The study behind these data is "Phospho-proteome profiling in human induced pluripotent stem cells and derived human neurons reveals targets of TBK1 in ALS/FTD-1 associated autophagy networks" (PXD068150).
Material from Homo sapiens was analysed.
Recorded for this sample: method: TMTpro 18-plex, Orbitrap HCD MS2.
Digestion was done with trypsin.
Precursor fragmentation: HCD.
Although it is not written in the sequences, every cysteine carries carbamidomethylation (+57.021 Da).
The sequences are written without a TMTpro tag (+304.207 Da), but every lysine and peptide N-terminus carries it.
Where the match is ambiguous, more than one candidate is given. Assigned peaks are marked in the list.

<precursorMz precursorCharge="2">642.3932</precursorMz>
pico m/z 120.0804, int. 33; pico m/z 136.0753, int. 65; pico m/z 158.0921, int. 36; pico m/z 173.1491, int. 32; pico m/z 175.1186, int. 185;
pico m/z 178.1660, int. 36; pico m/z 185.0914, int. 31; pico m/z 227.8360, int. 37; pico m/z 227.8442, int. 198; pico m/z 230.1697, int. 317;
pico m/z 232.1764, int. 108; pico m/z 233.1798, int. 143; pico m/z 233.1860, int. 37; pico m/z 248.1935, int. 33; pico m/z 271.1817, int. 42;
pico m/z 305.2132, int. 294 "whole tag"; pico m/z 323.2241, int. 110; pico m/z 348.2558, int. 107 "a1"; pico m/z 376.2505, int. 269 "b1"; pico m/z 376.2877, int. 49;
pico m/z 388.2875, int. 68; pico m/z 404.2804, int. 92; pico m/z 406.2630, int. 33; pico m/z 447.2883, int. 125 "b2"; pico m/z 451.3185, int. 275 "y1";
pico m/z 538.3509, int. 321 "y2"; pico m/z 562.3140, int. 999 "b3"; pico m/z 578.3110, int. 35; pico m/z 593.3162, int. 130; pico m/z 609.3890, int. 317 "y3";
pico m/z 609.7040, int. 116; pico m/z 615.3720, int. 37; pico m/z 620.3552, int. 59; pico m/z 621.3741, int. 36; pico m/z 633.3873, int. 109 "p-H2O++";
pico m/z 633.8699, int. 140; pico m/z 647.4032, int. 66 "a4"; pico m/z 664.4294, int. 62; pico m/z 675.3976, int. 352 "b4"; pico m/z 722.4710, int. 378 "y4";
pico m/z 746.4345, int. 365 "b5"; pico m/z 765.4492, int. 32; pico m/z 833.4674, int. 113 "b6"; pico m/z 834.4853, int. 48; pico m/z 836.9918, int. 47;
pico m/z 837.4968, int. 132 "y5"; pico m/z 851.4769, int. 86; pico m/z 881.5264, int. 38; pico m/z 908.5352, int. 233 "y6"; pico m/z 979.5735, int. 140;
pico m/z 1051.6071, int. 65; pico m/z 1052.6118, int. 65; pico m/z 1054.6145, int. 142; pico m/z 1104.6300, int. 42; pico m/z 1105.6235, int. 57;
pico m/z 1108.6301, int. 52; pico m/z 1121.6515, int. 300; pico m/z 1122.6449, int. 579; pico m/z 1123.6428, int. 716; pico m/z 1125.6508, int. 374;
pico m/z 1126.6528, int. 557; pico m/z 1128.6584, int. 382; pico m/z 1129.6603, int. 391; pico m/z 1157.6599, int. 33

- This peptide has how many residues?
  7 amino acid residues.

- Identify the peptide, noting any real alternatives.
  AADIASK
Assignment confidence: 99%
Alternative assignments: none in contention